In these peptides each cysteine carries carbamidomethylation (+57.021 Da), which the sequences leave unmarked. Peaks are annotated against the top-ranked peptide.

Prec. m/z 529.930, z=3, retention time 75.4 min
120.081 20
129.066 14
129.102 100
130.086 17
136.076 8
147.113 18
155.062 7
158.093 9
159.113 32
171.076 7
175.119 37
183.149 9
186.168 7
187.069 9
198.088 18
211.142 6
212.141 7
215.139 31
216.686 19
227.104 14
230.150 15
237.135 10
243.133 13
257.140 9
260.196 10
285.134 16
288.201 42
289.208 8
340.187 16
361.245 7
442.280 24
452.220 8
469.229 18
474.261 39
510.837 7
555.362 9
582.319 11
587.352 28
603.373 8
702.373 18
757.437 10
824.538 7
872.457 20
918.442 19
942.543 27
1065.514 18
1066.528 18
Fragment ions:
175.12  y(1)
288.20  y(2)
474.26  y(4)
587.35  y(5)
702.37  y(6)
918.44  y(8)
1065.51  y(9)
129.07  b(2)
158.09  y(1)-NH3
198.09  b(3)-H2O
120.08  imm. F
Interpretation: AGSAVHFTDDLGELR
Confidence in the match: 99%
Mods: none; Calculated monoisotopic mass: 1586.7689 Da; Bond coverage: 8 of 14; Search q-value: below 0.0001; Species: Proteus mirabilis; Neutral mass: 1586.768 Da; Stretches of unproven order: A1-G2, S3-H6, T8-D9, G12-E13

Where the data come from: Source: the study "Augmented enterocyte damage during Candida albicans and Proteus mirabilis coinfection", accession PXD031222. The study covers Candida albicans and Proteus mirabilis HI4320. Experimental condition: strain: HI4320; medium: KBM cell culture medium; treatment: none (unconditioned medium); time: 5 h. Proteolytic enzyme: trypsin. The spectra were recorded on Q Exactive HF.